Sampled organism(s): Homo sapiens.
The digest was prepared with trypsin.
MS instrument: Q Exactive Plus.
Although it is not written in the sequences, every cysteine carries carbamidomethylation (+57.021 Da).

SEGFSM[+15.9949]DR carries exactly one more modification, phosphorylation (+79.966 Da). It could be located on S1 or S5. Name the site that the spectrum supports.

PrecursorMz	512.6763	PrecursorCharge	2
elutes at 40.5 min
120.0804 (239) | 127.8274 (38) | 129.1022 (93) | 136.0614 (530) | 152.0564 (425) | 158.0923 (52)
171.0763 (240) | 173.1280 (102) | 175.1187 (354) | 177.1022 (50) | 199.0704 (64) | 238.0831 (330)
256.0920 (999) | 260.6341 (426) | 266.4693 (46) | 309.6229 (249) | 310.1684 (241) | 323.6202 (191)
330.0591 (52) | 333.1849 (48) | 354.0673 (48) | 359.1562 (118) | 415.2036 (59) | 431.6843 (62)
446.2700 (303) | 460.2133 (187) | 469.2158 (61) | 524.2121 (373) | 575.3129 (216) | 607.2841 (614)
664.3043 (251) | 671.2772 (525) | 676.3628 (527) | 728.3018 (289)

site: S1 | peptide: S[+79.9663]EGFSM[+15.9949]DR. Supporting ion data: y4 at 524.2121, y5 at 671.2772 and y6 at 728.3018. Fit: S1, not S5.

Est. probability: 98%
Fragment ions:
m/z 175.12: y1
m/z 524.21: y4
m/z 671.28: y5
m/z 728.30: y6
m/z 354.07: b3
m/z 158.09: y1-NH3
m/z 460.21: y4-CH4SO
m/z 607.28: y5-CH4SO
m/z 664.30: y6-CH4SO
m/z 199.07: b2-H3PO4
m/z 256.09: b3-H3PO4
m/z 120.08: imm(F)